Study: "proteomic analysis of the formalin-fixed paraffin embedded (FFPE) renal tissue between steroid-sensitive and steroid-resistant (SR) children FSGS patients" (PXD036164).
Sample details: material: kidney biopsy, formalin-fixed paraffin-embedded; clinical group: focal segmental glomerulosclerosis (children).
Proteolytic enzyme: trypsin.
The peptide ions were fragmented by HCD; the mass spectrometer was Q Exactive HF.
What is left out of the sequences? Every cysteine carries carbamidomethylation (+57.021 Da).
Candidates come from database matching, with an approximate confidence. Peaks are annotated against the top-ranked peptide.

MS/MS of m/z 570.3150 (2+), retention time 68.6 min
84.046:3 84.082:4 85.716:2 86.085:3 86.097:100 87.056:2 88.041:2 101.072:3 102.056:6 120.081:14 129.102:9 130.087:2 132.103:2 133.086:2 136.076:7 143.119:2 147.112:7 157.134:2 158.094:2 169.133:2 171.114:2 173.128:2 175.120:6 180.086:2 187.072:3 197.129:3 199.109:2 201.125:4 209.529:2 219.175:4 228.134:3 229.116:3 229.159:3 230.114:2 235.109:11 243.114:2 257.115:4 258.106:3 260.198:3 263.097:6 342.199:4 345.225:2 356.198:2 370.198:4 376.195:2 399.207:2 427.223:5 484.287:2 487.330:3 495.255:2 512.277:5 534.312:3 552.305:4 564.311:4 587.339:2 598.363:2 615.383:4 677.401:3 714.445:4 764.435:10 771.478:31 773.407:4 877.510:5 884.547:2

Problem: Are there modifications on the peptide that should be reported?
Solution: No, none.

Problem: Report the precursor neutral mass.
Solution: The expression (m/z − 1.00728) × 2 evaluates to 1138.615 Da.

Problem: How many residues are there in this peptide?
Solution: Length: 9 residues.

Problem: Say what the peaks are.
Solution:
y1 +R	175.120
y4 +ELF	564.311
y5 +I	677.401
y6 +S	764.435
y7 +L	877.510
b2 +DF	263.097
y1-17	158.094
a1	88.041
a2	235.109
internal LS-28	173.128
internal LS	201.125
imm L/I	86.097
imm E	102.056
imm F	120.081

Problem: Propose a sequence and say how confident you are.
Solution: DFLSIELFR 0.95